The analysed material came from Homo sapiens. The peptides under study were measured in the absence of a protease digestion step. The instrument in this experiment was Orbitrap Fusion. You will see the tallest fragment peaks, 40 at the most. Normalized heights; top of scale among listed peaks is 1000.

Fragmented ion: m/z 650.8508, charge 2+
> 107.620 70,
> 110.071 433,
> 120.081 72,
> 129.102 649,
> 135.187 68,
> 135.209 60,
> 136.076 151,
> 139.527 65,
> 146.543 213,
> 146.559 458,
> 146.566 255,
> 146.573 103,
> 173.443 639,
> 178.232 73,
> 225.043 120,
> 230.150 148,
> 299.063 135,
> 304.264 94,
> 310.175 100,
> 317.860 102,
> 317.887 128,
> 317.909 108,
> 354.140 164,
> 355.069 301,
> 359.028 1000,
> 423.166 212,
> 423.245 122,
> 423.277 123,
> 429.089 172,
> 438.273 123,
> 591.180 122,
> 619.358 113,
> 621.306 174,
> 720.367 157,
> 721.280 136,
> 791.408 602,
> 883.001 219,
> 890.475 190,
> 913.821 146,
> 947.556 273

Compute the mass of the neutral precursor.
1299.687 Da = 2 × (m/z − 1.00728).

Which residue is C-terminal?
It is tyrosine (Y).

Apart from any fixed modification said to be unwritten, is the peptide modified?
Modifications to report: none.

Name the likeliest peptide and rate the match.
* SEHPLGVAVTKY: 99%

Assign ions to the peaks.
- immonium H, 110.07
- immonium Y, 136.08
- y2, 310.18
- b3, 354.14
- internal PLGVA, 438.27
- b6, 621.31
- b7, 720.37
- b8, 791.41
- b9, 890.48
- y9, 947.56

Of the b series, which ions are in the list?
b3, b6, b7, b8 and b9.